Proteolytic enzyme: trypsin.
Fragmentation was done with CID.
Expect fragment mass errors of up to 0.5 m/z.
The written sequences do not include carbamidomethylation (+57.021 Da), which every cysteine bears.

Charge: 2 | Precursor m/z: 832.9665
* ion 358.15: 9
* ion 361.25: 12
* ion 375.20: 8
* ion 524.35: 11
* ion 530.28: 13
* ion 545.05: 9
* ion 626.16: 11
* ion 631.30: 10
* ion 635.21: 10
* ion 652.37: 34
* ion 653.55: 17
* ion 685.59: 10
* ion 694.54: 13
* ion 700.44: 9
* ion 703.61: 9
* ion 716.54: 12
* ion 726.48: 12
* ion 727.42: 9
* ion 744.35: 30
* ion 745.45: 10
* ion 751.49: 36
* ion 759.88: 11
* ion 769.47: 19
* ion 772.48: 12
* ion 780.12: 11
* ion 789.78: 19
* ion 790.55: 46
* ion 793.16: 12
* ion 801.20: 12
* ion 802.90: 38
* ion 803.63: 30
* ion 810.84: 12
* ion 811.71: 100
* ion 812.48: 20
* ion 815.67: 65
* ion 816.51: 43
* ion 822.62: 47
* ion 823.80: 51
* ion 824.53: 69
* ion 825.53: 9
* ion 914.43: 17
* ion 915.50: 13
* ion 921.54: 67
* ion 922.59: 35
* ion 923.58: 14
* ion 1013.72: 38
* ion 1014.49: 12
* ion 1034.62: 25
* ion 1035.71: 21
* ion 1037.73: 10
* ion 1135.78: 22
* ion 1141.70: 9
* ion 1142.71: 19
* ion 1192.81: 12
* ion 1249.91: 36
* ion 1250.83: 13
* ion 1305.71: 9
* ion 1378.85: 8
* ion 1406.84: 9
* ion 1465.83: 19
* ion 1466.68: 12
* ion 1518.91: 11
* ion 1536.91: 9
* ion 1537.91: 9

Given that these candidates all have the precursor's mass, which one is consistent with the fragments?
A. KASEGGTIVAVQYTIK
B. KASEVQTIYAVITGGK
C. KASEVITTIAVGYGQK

A

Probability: 0.99
Explained peaks: 921.54 y8; 823.80 prec-H2O²⁺; 822.62 y7; 1013.72 b11; 1249.91 y12; 751.49 y6; 922.59 y8 isotope; 652.37 y5; 744.35 b8; 1034.62 y9; 1135.78 y10; 1465.83 y14; 653.55 y5 isotope; 914.43 b10; 1250.83 y12 isotope; 530.28 b6; 361.25 y3; 726.48 b8-H2O; 1192.81 y11; 1466.68 y14 isotope; 524.35 y4; 1518.91 b15; 631.30 b7; 745.45 b8 isotope; 1536.91 y15; 1537.91 y15 isotope; 703.61 b14²⁺; 1141.70 b12; 1378.85 y13